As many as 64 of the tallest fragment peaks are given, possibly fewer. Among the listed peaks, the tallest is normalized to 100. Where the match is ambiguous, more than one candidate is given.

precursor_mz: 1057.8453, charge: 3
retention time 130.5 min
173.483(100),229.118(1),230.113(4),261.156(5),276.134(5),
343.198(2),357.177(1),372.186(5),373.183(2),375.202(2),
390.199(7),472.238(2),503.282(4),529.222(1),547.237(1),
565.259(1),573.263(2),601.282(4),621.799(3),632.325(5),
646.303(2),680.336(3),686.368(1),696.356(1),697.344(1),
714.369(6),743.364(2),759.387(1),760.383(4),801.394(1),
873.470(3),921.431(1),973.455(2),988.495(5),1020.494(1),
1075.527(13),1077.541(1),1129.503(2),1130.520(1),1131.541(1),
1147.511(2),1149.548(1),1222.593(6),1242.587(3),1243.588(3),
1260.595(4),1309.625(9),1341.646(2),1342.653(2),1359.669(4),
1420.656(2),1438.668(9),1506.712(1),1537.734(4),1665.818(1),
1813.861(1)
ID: TQLEEISGDSSLVFQVESFSDLQEIENK (99%)
Formula: C137H215N33O53
Theoretical neutral mass: 3170.5143 Da
Precursor mass error: -0.1 ppm
Bonds covered: 22 of 27
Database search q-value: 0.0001
Observed mass: 3170.514 Da
Order not fixed by the main ion series: T1-Q2, G8-D9, F14-Q15, N27-K28
Peak annotations: int(VE) = 229.118, b2 = 230.113, y2 = 261.156, int(FQ) = 276.134, b3 = 343.198, int(QVE) = 357.177, y3-H2O = 372.186, int(VFQ) = 375.202, y3 = 390.199, b4 = 472.238, y4 = 503.282, b5 = 601.282, y5 = 632.325, a6 = 686.368, b6-H2O = 696.356, b6-NH3 = 697.344, b6 = 714.369, y6-NH3 = 743.364, y6 = 760.383, b7 = 801.394, y7 = 873.470, b9 = 973.455, y8 = 988.495, y9 = 1075.527, b11-H2O = 1129.503, b11 = 1147.511, y10 = 1222.593, b12-H2O = 1242.587, b12-H2O isotope = 1243.588, b12 = 1260.595, y11 = 1309.625, b13-H2O = 1341.646, b13-H2O isotope = 1342.653, b13 = 1359.669, y12-H2O = 1420.656, y12 = 1438.668, y13 = 1537.734

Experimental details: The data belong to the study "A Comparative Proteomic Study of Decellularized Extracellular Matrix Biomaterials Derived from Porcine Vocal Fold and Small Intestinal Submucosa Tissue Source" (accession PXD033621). This one is from Sus scrofa. Conditions of this sample: material: small intestinal submucosa; treatment: decellularized (commercial). The protease used was trypsin. MS instrument: Orbitrap Fusion.